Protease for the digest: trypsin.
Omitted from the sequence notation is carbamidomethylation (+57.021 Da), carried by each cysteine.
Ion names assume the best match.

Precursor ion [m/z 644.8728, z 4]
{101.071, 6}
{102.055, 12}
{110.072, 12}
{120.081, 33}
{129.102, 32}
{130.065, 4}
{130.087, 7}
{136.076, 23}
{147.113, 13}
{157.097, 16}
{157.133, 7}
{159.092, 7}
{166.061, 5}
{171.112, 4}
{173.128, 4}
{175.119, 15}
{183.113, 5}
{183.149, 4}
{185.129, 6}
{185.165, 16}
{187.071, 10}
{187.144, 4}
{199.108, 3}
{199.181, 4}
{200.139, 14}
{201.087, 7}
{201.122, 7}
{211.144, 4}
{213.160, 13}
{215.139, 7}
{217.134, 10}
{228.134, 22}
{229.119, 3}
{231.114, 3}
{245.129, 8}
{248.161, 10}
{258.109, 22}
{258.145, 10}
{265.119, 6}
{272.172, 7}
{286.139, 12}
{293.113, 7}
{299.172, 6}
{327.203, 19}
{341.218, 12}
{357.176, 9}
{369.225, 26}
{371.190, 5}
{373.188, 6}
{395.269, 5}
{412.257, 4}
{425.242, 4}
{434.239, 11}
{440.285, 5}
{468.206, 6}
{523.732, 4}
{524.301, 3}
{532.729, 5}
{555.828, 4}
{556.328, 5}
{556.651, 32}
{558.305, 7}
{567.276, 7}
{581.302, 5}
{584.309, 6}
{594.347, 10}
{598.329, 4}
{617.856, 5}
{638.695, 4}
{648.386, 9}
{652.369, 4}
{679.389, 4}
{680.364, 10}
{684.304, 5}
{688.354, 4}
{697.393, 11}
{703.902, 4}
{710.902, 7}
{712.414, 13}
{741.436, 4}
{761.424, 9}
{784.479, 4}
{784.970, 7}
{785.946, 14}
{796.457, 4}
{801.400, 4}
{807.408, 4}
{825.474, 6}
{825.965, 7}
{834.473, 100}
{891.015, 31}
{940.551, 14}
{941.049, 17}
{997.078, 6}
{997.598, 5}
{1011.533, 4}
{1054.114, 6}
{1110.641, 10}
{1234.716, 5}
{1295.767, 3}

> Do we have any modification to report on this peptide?
No.

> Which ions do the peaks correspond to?
- 147.113: y1+ +K
- 248.161: y2+ +T
- 434.239: y3+ +W
- 1110.641: y9+
- 555.828: y9++
- 1295.767: y11+ +GK
- 648.386: y11++
- 712.414: y12++ +Q
- 785.946: y13++ +F
- 524.301: y13+++
- 834.473: y14++ +P
- 556.651: y14+++
- 891.015: y15++ +I
- 594.347: y15+++
- 940.551: y16++ +V
- 1054.114: y18++ +NL
- 157.097: b2+ +VG
- 286.139: b3+ +E
- 357.176: b4+ +A
- 584.309: b6+ +LN
- 697.393: b7+ +L
- 796.457: b8+ +V
- 130.087: y1-NH3+
- 703.902: y12-NH3++
- 825.474: y14-H2O++
- 825.965: y14-NH3++
- 567.276: b6-NH3+
- 680.364: b7-NH3+
- 129.102: a2+
- 258.145: a3+
- 157.133: internal-AL-CO
- 183.149: internal-IP-CO
- 185.129: internal-AL
- 185.165: internal-LV-CO
- 187.071: internal-GE
- 200.139: internal-LN-CO
- 201.087: internal-EA
- 211.144: internal-IP
- 213.160: internal-LV
- 217.134: internal-PF-CO
- 228.134: internal-LN
- 245.129: internal-PF
- 258.109: internal-GEA
- 299.172: internal-ALN
- 327.203: internal-NLV
- 341.218: internal-LNL
- 371.190: internal-GEAL
- 373.188: internal-PFQ
- 412.257: internal-ALNL
- 440.285: internal-LNLV
- 558.305: internal-PFQGK
- 101.071: imm. Q
- 102.055: imm. E
- 120.081: imm. F
- 159.092: imm. W
- 556.328: y9++ isotope
- 941.049: y16++ isotope

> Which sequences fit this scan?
{"VGEALNLVIPFQGKPRPQVVWTK": 0.99}